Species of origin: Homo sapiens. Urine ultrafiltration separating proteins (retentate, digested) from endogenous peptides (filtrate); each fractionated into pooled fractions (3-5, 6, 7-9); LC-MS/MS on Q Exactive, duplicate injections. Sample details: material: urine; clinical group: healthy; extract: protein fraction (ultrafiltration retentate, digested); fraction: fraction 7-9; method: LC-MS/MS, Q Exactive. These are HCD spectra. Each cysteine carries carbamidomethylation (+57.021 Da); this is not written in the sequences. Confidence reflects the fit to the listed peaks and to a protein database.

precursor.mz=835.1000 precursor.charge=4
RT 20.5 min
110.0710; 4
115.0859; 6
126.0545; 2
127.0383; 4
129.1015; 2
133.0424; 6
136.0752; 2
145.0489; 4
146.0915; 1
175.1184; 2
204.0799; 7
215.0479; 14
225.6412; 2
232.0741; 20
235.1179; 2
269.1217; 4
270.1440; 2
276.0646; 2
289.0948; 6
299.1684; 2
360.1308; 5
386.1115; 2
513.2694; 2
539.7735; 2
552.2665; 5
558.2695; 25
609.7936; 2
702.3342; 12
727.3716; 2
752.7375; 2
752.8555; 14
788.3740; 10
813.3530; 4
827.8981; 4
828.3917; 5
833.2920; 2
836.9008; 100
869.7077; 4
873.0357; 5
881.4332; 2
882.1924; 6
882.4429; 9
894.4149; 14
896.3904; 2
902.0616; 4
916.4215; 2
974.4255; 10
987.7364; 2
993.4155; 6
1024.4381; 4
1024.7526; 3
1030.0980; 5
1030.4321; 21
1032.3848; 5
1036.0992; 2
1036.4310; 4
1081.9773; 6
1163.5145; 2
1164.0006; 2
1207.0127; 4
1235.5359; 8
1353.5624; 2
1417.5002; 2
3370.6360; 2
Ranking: {"ACQCNPHGSYGGTCDPATGQCSCRPGVGGLR": 0.99}
Chemical formula: C130H205N47O47S5
Monoisotopic mass: 3336.3700 Da
Precursor mass error: +0.3 ppm
Bond coverage: 16 of 30
Protein: Agrin (AGRN, O00468)
Residues: 792-822
Taxon: Homo sapiens
Peak identities:
  110.0710 immonium H
  133.0424 immonium C(cam)
  136.0752 immonium Y
  175.1184 y1
  204.0799 a2
  232.0741 b2
  235.1179 PH internal
  270.1440 PAT internal
  276.0646 CD internal
  289.0948 CQ internal
  360.1308 b3
  558.2695 y16³⁺
  609.7936 y11²⁺
  702.3342 y13²⁺
  752.8555 y14²⁺
  788.3740 y15²⁺
  827.8981 y16-H2O²⁺
  828.3917 y16-NH3²⁺
  833.2920 b15²⁺
  836.9008 y16²⁺
  869.7077 y25³⁺
  894.4149 y17²⁺
  902.0616 y26³⁺
  974.4255 y18²⁺
  993.4155 y28³⁺
  1036.0992 y29³⁺
  1036.4310 y29³⁺+i
  1081.9773 y21²⁺
  1163.5145 y22²⁺
  1207.0127 y23²⁺
  1235.5359 y24²⁺